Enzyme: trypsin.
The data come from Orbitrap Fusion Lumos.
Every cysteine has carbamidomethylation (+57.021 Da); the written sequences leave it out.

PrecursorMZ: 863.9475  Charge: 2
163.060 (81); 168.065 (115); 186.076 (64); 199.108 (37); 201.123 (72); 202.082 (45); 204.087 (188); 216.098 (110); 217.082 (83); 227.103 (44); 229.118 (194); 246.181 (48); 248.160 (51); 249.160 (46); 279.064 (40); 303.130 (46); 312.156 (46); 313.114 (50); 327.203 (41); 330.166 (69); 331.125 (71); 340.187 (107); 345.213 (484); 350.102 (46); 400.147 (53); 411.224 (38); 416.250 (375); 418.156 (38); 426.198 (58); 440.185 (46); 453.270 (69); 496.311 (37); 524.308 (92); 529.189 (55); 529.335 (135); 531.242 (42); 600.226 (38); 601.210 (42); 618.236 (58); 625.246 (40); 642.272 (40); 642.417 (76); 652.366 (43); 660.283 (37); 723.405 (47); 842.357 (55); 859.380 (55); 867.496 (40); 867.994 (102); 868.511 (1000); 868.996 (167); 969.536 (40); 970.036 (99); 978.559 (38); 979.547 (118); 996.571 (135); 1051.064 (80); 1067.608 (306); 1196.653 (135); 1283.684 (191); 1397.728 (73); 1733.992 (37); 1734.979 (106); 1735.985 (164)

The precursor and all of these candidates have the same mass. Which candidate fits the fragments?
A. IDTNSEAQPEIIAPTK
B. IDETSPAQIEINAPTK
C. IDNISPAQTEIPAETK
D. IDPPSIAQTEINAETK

Choose A, IDTNSEAQPEIIAPTK.

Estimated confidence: very high
Ions assigned: y8 = 868.511; y3 = 345.213; y4 = 416.250; y10 = 1067.608; b2 = 229.118; y12 = 1283.684; y9 = 996.571; y5 = 529.335; y11 = 1196.653; y9-NH3 = 979.547; int. TN = 216.098; int. PEI = 340.187; int. PEIIA = 524.308; int. DT = 217.082; y6 = 642.417; y13 = 1397.728; a2 = 201.123; int. DTN = 331.125; b3 = 330.166; int. PEII = 453.270; b4-H2O = 426.198; b8-NH3 = 842.357; b8 = 859.380; y2 = 248.160; int. DTN-H2O = 313.114; int. TNS = 303.130; b3-H2O = 312.156; int. NS = 202.082; int. PE = 227.103; b5 = 531.242; y3-H2O = 327.203; b6-H2O = 642.272; y9-H2O = 978.559; int. DTNS = 418.156; b6 = 660.283; int. PT = 199.108